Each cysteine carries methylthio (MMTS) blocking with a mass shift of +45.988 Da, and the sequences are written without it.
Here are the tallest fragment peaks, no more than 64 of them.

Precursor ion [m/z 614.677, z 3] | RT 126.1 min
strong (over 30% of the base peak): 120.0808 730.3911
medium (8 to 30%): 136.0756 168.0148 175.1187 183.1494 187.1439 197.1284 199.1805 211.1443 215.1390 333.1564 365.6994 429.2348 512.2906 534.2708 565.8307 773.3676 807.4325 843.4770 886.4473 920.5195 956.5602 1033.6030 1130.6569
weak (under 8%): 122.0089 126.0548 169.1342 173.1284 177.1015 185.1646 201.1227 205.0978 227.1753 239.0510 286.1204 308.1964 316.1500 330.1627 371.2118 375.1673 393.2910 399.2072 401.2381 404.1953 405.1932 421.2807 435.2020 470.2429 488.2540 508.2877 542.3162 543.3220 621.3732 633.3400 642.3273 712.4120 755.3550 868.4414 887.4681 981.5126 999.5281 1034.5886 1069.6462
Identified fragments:
mz,ion
175.1187,y1
435.2020,y3
534.2708,y4
633.3400,y5
730.3911,y6
365.6994,y6++
843.4770,y7
956.5602,y8
1069.6462,y9
215.1390,b2
488.2540,b5
642.3273,b7
773.3676,b8
886.4473,b9
999.5281,b10
197.1284,b2-H2O
399.2072,b4-H2O
470.2429,b5-H2O
755.3550,b8-H2O
868.4414,b9-H2O
187.1439,a2
183.1494,internal-LP-CO
199.1805,internal-IL-CO
211.1443,internal-LP
227.1753,internal-IL
286.1204,internal-PGM
375.1673,internal-TMAA
512.2906,internal-PGMIL
Suggested sequence: ITMAAPGMILLPVVMER
Reliability: 0.99
Modifications: none | Calculated monoisotopic mass: 1840.9977 Da | Intensity explained: 54% | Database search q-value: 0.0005 | Source protein: Sidoreflexin (Sfxn2, A6JHN0) | Position in protein: 233-249 | Species: Rattus norvegicus | Measured neutral mass: 1841.009 Da | Order taken from the database: I1-T2, M3-A5, P6-G7, M15-E16

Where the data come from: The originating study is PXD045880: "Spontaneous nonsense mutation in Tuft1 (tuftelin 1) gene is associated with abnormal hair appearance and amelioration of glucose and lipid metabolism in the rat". Sample species: Rattus norvegicus. Sample conditions: strain: BXH6 recombinant inbred; material: liver; genotype: wild type. Digestion protease: trypsin. Acquisition: HCD on Orbitrap Exploris 480.